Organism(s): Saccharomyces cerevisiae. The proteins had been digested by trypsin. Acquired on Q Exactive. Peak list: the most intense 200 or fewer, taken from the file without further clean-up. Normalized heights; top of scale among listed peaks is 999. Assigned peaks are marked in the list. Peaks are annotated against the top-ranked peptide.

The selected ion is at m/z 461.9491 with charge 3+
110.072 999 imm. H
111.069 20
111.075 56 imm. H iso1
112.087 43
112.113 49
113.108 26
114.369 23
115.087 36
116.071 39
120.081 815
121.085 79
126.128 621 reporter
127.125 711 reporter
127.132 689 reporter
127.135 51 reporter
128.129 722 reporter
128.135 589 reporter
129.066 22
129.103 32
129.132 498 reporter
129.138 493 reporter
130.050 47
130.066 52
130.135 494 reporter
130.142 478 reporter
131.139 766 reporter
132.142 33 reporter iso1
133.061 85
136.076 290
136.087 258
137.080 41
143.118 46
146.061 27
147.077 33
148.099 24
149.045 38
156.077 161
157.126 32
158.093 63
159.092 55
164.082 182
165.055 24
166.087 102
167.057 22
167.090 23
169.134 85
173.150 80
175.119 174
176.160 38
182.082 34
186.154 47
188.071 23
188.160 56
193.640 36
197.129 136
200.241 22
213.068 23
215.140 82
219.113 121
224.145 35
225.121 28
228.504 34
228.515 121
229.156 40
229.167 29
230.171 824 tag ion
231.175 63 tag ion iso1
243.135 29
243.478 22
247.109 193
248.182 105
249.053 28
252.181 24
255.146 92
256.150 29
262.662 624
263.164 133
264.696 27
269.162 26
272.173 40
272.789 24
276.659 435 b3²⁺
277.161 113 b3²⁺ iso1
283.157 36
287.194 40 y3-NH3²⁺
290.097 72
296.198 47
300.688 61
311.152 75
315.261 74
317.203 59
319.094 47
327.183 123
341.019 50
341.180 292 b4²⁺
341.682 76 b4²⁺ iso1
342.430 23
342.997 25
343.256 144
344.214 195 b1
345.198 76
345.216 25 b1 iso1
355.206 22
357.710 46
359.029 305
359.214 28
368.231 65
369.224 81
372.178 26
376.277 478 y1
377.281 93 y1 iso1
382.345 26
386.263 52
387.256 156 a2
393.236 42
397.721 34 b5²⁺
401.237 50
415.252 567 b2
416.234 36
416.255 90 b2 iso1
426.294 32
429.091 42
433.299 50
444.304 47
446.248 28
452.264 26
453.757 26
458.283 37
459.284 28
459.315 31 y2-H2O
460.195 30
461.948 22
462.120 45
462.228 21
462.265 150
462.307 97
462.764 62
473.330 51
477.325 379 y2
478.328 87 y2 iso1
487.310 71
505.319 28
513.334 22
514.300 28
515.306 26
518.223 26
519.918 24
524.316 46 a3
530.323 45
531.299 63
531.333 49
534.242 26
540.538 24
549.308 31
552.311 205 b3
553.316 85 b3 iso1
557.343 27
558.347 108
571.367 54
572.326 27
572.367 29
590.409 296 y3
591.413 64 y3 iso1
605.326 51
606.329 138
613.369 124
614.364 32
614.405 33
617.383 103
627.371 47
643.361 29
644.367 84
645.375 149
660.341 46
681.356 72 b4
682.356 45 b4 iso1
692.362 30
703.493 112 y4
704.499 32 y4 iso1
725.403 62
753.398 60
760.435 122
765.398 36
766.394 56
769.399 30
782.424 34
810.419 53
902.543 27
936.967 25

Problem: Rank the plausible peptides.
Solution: [TMT6plex]-NAHEILTK[TMT6plex], 99%

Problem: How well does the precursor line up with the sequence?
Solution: The theoretical value, m/z 461.9502, yields a relative error of -2.4 ppm.